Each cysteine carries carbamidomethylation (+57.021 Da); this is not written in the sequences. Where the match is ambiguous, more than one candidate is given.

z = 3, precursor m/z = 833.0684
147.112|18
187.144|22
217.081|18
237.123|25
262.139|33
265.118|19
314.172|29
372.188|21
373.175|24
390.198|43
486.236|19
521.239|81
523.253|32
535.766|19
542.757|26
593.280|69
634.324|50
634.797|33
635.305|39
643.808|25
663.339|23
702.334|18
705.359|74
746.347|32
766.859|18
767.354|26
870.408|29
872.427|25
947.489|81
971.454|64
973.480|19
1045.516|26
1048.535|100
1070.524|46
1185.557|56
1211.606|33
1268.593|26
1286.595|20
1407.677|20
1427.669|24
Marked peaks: 147.11: y(1), 217.08: int(DT), 237.12: int(TY-CO), 262.14: y(2), 265.12: int(TY), 314.17: int(IEA), 372.19: y(3)-H2O, 373.18: y(3)-NH3, 390.20: y(3), 486.24: b(9)²⁺, 521.24: y(4), 535.77: b(10)²⁺, 593.28: b(11)²⁺, 634.32: y(5), 634.80: b(12)-H2O²⁺, 643.81: b(12)²⁺, 705.36: y(6), 746.35: b(6), 766.86: b(14)-H2O²⁺, 767.35: b(14)-NH3²⁺, 947.49: y(8), 971.45: b(9), 1048.54: y(9), 1070.52: b(10), 1185.56: b(11), 1211.61: y(10), 1268.59: b(12)-H2O, 1286.60: b(12), 1427.67: y(12)
Leading candidate: TPDERFPGAVDTYTIEALMQDK
Confidence: confident
Competing matches: n/a
Formula: C109H169N27O38S | Precursor error: -0.4 ppm | Matched intensity: 80% | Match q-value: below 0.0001 | Source protein: Proline--tRNA ligase (proS, Q6MIW2) | Position in protein: 211-232 | Observed mass: 2496.183 Da | Stretches of unproven order: T1-F6, P7-A9, I15-E16

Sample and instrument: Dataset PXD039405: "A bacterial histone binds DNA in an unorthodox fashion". Experimental condition: organism: Bdellovibrio bacteriovorus; material: cells; extract: whole cell extract; method: Q Exactive, HCD, 120 min gradient. Proteolysis: trypsin. The spectra were recorded with HCD fragmentation.